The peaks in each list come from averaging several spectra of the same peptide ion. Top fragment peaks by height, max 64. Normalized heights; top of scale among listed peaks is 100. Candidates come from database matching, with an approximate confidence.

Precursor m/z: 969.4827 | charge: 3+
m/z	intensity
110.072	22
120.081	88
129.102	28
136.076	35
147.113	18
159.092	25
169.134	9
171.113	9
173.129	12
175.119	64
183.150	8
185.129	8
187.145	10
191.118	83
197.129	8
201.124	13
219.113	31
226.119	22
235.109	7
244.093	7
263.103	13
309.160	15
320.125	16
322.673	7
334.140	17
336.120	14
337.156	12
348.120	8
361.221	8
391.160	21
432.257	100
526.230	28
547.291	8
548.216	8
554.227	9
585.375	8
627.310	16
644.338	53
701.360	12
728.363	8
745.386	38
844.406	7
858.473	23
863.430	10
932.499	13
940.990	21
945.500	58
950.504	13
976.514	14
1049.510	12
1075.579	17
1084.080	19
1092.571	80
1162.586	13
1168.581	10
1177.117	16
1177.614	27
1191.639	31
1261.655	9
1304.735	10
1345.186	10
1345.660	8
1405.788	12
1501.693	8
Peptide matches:
1. AFDGYWGTKPQIDTLVFSITPDASVR with a sodium ion in place of a proton (+21.982 Da) (unlocalised) | 99%
From protein: Dipeptide-binding protein (dppA, P23847)
Position in protein: 228-253
Taxon: Escherichia coli
Fragment assignments: 175.119 (y1+), 361.221 (y3+), 432.257 (y4+), 547.291 (y5+), 644.338 (y6+), 322.673 (y6++), 745.386 (y7+), 858.473 (y8+), 945.500 (y9+), 1092.571 (y10+), 1191.639 (y11+), 1304.735 (y12+), 1405.788 (y13+), 940.990 (y17++), 1084.080 (y20++), 1177.117 (y21++), 219.113 (b2+), 334.140 (b3+), 391.160 (b4+), 554.227 (b5+), 1501.693 (b13+), 627.310 (y6-NH3+), 728.363 (y7-NH3+), 191.118 (a2+), 526.230 (a5+), 173.129 (internal-SI-CO), 201.124 (internal-SI), 226.119 (internal-PQ), 235.109 (internal-FS), 263.103 (internal-FD), 320.125 (internal-FDG), 336.120 (internal-DGY), 120.081 (Imm-F), 136.076 (Imm-Y), 159.092 (Imm-W), 1177.614 (y21++ iso1)

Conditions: Organism(s): Escherichia coli. Fragmented using HCD.